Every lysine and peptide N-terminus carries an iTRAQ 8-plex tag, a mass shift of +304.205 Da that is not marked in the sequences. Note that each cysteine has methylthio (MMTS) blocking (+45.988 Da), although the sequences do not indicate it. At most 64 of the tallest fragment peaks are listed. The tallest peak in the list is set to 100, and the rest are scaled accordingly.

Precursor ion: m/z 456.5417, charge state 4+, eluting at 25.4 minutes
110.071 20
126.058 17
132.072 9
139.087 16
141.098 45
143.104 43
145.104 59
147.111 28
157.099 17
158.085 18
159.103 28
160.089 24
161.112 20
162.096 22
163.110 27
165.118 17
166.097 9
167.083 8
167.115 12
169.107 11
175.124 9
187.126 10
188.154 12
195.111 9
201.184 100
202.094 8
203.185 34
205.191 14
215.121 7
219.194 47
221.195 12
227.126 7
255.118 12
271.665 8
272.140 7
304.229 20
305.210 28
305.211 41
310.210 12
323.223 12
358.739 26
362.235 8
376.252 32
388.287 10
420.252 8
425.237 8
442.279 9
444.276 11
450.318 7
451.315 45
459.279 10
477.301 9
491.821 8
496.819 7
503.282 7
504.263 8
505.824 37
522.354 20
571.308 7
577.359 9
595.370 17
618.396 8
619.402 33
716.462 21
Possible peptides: {"ATTKPPPAK": "99%"}
Modified residues: only the fixed ones; Chemical formula: C62[13C]21H143N20[15N]3O21; Error: -3.7 ppm; Backbone bonds with an ion: 7 of 8; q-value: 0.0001; Observed mass: 1822.138 Da; Residues whose order the peaks leave open: T3-K4
Peak identities:
y1	451.315
y2	522.354
y3	619.402
y3^2	310.210
y4	716.462
y4^2	358.739
b1	376.252
b2	477.301
b4^2	505.824
b2-18	459.279
b4-18^2	496.819
cleaved tag	305.211

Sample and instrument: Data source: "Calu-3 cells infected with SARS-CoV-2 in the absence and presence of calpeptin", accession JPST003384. Sample origin: Homo sapiens. The sample: strain: Calu-3; material: cells. enzyme=trypsin. Spectra were acquired on TripleTOF 5600.